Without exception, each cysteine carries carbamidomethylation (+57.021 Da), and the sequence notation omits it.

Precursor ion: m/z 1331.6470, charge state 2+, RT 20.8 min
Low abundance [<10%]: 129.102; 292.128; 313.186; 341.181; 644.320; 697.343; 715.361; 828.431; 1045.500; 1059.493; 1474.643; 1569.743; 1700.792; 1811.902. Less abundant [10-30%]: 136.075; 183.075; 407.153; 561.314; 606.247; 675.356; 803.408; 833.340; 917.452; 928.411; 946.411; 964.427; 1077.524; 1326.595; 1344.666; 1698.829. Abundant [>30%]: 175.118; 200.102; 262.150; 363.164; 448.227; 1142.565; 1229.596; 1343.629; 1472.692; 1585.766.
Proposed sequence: AQYAGDSGTLLLENSPQNQNLWSR
Reliability: near certain
Could also be: none
Mods: none
Formula: C114H176N34O40
Backbone bonds with an ion: 17 of 23
Observed mass: 2661.279 Da
Order not fixed by the main ion series: A1-Q2, A4-D6, S7-L10
Fragment annotation:
136.075	immonium Y
175.118	y(1)
183.075	b(2)-NH3
200.102	b(2)
262.150	y(2)
292.128	int(QY)
363.164	b(3)
407.153	int(YAGD)
448.227	y(3)
561.314	y(4)
606.247	b(6)
675.356	y(5)
803.408	y(6)
833.340	b(9)-H2O
917.452	y(7)
946.411	b(10)-H2O
964.427	b(10)
1045.500	y(8)
1059.493	b(11)-H2O
1077.524	b(11)
1142.565	y(9)
1229.596	y(10)
1326.595	y(11)-NH3
1343.629	y(11)
1472.692	y(12)
1585.766	y(13)
1698.829	y(14)

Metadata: The proteins had been digested by trypsin. How were the spectra acquired? On Q Exactive HF, using HCD.